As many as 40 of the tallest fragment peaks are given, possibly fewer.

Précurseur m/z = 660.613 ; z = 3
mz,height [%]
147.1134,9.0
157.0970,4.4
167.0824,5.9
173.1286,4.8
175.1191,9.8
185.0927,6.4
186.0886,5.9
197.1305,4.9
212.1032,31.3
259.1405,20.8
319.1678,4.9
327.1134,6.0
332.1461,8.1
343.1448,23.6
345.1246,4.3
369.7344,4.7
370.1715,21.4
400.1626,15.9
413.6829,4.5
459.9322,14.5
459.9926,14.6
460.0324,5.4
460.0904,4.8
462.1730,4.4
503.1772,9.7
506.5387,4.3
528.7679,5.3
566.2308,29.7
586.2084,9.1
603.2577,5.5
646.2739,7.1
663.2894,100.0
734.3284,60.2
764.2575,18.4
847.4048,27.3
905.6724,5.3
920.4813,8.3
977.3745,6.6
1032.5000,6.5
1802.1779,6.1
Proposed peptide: PNMC(+57.02)TC(+57.02)PSGQIAPSC(+57.02)GSR
Probability: 0.99
Formula: C76H126N26O28S4 | Intensity explained: 74% | Taxon: Homo sapiens
Fragment annotation: 175.1191 y1 | 319.1678 y3 | 566.2308 y5 | 663.2894 y6 | 332.1461 y6 2+ | 734.3284 y7 | 847.4048 y8 | 1032.5000 y10 | 212.1032 b2 | 343.1448 b3 | 503.1772 b4 | 764.2575 b6 | 462.1730 y4-NH3 | 646.2739 y6-NH3 | 586.2084 b5-H2O | 157.0970 internal-PS-CO | 167.0824 internal-PS-H2O | 185.0927 internal-PS | 186.0886 internal-GQ | 327.1134 internal-C(+57.02)PS-H2O | 345.1246 internal-C(+57.02)PS | 370.1715 internal-PSGQ

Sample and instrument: Sample source (organism): Homo sapiens. Sample details: health: Merkel cell carcinoma; material: extracellular vesicles (exosomes) from cell culture; strain: MCC26. Enzyme used for proteolysis: trypsin. Fragmentation was done with HCD.